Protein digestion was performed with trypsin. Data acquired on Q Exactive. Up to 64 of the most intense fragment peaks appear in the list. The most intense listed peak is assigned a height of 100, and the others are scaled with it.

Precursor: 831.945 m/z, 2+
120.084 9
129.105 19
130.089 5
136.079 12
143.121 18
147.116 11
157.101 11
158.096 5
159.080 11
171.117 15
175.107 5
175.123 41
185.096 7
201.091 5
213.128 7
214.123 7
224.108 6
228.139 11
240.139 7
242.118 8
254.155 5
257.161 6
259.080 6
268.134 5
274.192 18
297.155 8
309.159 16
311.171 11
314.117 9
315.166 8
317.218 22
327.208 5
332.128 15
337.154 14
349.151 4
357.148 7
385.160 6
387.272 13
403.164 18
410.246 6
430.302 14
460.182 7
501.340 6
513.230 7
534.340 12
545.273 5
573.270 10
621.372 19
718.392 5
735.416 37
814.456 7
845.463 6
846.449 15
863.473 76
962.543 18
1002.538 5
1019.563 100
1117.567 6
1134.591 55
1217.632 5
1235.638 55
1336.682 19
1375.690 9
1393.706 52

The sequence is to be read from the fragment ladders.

The neutral mass is 1661.875 Da for the 2+ precursor at m/z 831.945.

Beginning at water plus a proton (19.018), read the y ions from the C-terminus:
y ion 387.272: +368.254 = residues not identified by this step
y ion 534.340: +147.068 = F
y ion 621.372: +87.032 = S
y ion 735.416: +114.044 = N
y ion 863.473: +128.057 = Q
y ion 962.543: +99.070 = V
y ion 1019.563: +57.020 = G
y ion 1134.591: +115.028 = D
y ion 1235.638: +101.047 = T
y ion 1336.682: +101.044 = T
y ion 1393.706: +57.024 = G
Remaining mass between the last y ion and MH+: 269.18 = maybe L/I + R; order not shown

Partial sequence: [269.18]GTTDGVQNSF[368.254].

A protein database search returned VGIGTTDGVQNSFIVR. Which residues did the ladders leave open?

269.18 = VGI (calculated 269.174)
368.254 = IVR (calculated 368.254)
Total: 1661.874 Da calculated, 1661.875 Da from the precursor.

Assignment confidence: very strong, 99%
Ion assignments: {"y3+ +IVR": 387.27, "y4+ +F": 534.34, "y5+ +S": 621.37, "y6+ +N": 735.42, "y7+ +Q": 863.47, "y8+ +V": 962.54, "y9+ +G": 1019.56, "y10+ +D": 1134.59, "y11+ +T": 1235.64, "y12+ +T": 1336.68, "y13+ +G": 1393.71, "y2-NH3+": 257.16, "y6-NH3+": 718.39, "y7-H2O+": 845.46, "y7-NH3+": 846.45, "y9-NH3+": 1002.54, "y10-NH3+": 1117.57, "y11-H2O+": 1217.63, "y13-H2O+": 1375.69, "NSF internal": 349.15}